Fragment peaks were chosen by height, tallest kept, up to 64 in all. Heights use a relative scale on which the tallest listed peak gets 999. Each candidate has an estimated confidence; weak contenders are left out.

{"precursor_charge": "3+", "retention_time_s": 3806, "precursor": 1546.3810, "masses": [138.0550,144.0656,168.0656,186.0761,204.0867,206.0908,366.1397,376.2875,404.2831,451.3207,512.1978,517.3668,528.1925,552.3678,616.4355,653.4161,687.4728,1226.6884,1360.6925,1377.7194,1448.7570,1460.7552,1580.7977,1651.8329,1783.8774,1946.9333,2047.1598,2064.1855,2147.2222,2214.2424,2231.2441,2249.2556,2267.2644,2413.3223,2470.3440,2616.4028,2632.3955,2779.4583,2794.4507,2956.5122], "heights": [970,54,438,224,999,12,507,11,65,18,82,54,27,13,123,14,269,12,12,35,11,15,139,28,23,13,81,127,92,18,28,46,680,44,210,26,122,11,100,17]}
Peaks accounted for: y1 451.3207, y2 552.3678, y3 653.4161, y10 1377.7194, y11 1448.7570, b1 404.2831, b2 517.3668, b3 616.4355, b4 687.4728, b9 1226.6884, y10-NH3 1360.6925, a1 376.2875, ox HexNAc fragment 138.0550, ox HexNAc fragment 144.0656, ox HexNAc-2H2O 168.0656, ox HexNAc-H2O 186.0761, ox HexNAc 204.0867, ox HexHexNAc 366.1397, ox HexHexNAcFuc 512.1978, ox Hex2HexNAc 528.1925, Y0 2064.1855, Y1 2267.2644, Y1+Fuc 2413.3223, Y2 2470.3440, Y2+Fuc 2616.4028, Y3 2632.3955, Y4 2794.4507, Y5 2956.5122
Top hit: [TMTpro]-VLVAPPSEEANTTK[TMTpro] plus an N-glycan near 2571 Da; its composition is open, taking the precursor as the M+2 isotope peak - probable, 90%
Precursor neutral mass: 4636.121 Da

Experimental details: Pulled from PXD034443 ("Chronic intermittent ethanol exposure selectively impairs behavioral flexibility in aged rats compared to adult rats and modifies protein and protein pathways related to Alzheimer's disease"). Species: Rattus norvegicus. The sample: material: hippocampus; time: young adult (8 weeks old at start); tmt mix: ethanol gavage and water gavage rats; fraction: 1. Proteins were digested with trypsin. The data come from Q Exactive HF.